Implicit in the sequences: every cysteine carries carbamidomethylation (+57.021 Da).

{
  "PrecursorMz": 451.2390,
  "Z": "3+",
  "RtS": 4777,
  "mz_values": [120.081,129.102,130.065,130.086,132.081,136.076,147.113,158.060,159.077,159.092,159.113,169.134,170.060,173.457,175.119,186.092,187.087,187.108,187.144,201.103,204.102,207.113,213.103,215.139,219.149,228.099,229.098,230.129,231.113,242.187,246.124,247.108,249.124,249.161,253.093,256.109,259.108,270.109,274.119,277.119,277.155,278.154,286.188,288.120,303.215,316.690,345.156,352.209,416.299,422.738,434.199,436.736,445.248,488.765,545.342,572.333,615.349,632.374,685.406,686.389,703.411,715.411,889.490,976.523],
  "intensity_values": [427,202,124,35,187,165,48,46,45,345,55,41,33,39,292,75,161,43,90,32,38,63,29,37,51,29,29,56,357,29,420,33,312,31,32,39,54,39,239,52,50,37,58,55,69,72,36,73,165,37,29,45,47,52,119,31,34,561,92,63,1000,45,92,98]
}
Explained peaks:
703.411 → y6
632.374 → y5
120.081 → F immonium
246.124 → internal SW-CO
159.092 → W immonium
249.124 → a2
175.119 → y1
274.119 → internal SW
416.299 → y3
545.342 → y4
976.523 → y8
685.406 → y6-H2O
889.490 → y7
352.209 → y6 2+
316.690 → y5 2+
303.215 → y2
686.389 → y6-NH3
286.188 → y2-NH3
288.120 → internal ASE
159.113 → internal VS-CO
259.108 → b2-H2O
277.119 → b2
488.765 → y8 2+
445.248 → y7 2+
159.077 → internal AS
436.736 → y7-NH3 2+
187.108 → internal VS
270.109 → internal ASE-H2O
256.109 → internal SW-H2O
345.156 → internal SWA
615.349 → y5-NH3
242.187 → internal IK
Suggested sequence: EFVSWASEIKR
Estimated confidence: 0.99
Theoretical neutral mass: 1350.6932 Da; Precursor error: +1.5 ppm; Matched intensity: 69%; Bonds covered: 9 of 10; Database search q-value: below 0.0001; Protein: Pyruvate, phosphate dikinase (ppdK, D5RDT8); Precursor neutral mass: 1350.695 Da

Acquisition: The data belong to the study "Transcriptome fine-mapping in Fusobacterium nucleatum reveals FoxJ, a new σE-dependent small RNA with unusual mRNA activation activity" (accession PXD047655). This one is from Fusobacterium nucleatum subsp. nucleatum ATCC 23726. Recorded for this sample: strain: ATCC 23726; material: cells; genome: NZ_CP028109.1. The protein sample was treated with trypsin for digestion. Spectra were recorded on Orbitrap Fusion using HCD fragmentation.